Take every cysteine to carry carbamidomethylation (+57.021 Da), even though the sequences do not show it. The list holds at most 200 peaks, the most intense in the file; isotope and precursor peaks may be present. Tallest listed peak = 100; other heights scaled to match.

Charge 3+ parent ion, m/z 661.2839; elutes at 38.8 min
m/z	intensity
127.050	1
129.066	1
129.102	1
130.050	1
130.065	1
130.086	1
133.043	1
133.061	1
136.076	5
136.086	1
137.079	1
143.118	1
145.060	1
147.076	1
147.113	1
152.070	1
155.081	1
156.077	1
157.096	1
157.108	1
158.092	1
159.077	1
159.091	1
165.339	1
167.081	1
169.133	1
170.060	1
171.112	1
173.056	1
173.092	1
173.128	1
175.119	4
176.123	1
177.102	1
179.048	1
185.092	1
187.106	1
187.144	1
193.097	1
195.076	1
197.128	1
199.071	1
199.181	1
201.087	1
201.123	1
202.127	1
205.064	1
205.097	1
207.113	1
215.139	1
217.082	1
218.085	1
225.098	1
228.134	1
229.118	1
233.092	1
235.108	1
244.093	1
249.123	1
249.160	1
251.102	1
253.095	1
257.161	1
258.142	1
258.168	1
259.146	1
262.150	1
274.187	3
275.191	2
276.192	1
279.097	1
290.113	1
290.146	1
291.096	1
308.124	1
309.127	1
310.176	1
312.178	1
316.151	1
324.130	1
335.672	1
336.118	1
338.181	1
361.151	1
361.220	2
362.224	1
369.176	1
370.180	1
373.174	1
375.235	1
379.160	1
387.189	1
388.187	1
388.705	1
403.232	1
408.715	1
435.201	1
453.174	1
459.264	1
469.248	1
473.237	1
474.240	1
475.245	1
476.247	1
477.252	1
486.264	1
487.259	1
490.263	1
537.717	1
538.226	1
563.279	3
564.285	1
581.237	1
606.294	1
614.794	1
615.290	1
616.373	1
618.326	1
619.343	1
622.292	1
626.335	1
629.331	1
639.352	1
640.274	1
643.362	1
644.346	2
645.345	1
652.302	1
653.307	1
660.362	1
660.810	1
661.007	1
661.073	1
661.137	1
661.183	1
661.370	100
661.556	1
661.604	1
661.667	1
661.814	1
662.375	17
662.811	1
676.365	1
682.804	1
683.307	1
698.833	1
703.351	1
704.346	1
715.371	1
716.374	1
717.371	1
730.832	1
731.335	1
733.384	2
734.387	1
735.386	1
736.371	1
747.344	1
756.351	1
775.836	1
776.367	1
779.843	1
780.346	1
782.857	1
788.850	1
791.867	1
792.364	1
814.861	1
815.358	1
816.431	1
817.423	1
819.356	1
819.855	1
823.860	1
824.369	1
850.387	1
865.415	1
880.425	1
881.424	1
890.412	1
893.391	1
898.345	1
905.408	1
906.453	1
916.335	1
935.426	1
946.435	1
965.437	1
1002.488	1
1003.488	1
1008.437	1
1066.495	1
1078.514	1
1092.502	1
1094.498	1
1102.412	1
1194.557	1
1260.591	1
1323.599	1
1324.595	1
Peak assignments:
136.08: imm. Y
137.08: imm. Y 13C
143.12: int. GL-CO
145.06: a(2)
157.11: y(1)-H2O
158.09: y(1)-NH3
159.09: imm. W
171.11: int. GL
173.06: b(2)
173.13: int. LS-CO
175.12: y(1)
176.12: y(1) 13C
187.11: int. SV
201.12: int. LS
202.13: int. LS 13C
205.06: int. M[Oxidation]G
207.11: int. YA-CO
225.10: int. DH-CO
235.11: int. YA
251.10: int. DY-CO
253.10: int. DH
257.16: y(2)-NH3
274.19: y(2)
279.10: int. DY
308.12: a(3)
309.13: a(3) 13C
316.15: int. LSD
324.13: int. ADH
336.12: b(3)
361.22: y(3)
362.22: y(3) 13C
373.17: int. GLSD
453.17: int. ADHQ[Deamidated]
476.25: y(4)
477.25: y(4) 13C
563.28: y(5)
564.29: y(5) 13C
676.37: y(6)
698.83: y(12)-CH4SO++
715.37: y(7)-H2O
716.37: y(7)-H2O 13C
730.83: y(12)++
731.34: y(12)++ 13C
733.38: y(7)
734.39: y(7) 13C
735.39: y(7) 13C2
791.87: y(14)-CH4SO++
792.36: y(14)-CH4SO++ 13C
814.86: y(14)-H2O++
815.36: y(14)-H2O++ 13C
823.86: y(14)++
880.43: y(8)
881.42: y(8) 13C
916.34: b(8)
1066.50: y(9)
1194.56: y(10)
1323.60: y(11)
1324.60: y(11) 13C
Possible peptides:
  GDYADHQ[Deamidated]QWM[Oxidation]GLSDSVR (prob. 85%)
  GDYADHQQ[Deamidated]WM[Oxidation]GLSDSVR (prob. 10%)
Molecular formula: C83H120N24O31S; Theoretical neutral mass: 1980.8272 Da; Share of listed intensity explained: 19%; Backbone bonds with an ion: 14 of 16; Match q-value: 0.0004; Protein: Gamma-crystallin D (CRYGD, P07320); Residues: 61-77

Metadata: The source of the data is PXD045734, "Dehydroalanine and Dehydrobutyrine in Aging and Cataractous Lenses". Origin (species): Homo sapiens. Lens regions homogenized and split into water-soluble, urea-soluble and urea-insoluble fractions; reduced, alkylated, trypsin-digested, STAGE-tip cleaned; nanoLC C18 90-min gradient, Q Exactive Plus, data-dependent HCD MS/MS. Sample details: material: lens fiber cells; extract: urea-insoluble fraction; lens region: inner nucleus. The proteins had been digested by trypsin. How were the ions fragmented? By HCD.